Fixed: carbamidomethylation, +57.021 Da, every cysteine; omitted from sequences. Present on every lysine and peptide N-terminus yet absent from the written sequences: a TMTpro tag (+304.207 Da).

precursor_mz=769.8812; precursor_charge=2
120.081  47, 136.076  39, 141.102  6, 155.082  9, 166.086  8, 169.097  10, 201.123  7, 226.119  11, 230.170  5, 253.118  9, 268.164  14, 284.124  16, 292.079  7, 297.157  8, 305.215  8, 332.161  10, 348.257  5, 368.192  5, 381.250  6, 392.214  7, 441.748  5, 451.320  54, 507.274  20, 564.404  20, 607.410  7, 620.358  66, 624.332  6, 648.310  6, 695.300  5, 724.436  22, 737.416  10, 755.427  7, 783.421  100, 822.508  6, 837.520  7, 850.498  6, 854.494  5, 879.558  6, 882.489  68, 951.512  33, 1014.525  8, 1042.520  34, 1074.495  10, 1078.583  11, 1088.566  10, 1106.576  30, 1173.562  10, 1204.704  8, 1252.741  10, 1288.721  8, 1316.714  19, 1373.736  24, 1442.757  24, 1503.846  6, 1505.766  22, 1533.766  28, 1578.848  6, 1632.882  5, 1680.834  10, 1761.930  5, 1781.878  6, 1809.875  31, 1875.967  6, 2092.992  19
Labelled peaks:
166.086  y1 +F
253.118  y2 +S
507.274  b2 +SD
620.358  b3 +I
783.421  b4 +Y
882.489  b5 +V
1042.520  b6 +C
1173.562  b7 +M
755.427  a4
854.494  a5
1014.525  a6
120.081  imm. F
136.076  imm. Y
305.215  cleaved tag
Peptide: SDIYVCMISF
Confidence: near certain, 99%
Close rivals: nothing close
Modifications: only the fixed ones
Theoretical neutral mass: 1537.7481 Da
Intensity explained: 41%
From protein: Rab GDP dissociation inhibitor beta (Gdi2, P50399)
Location: 330-339
Protein's organism: Rattus norvegicus
Precursor neutral mass: 1537.748 Da
Termini: one end was not made by the enzyme
Stretches of unproven order: S1-D2

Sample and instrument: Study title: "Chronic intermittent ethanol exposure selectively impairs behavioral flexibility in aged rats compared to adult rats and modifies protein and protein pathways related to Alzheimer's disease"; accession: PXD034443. The specimen is from Rattus norvegicus. The proteins were cleaved with trypsin. Which instrument? Q Exactive HF.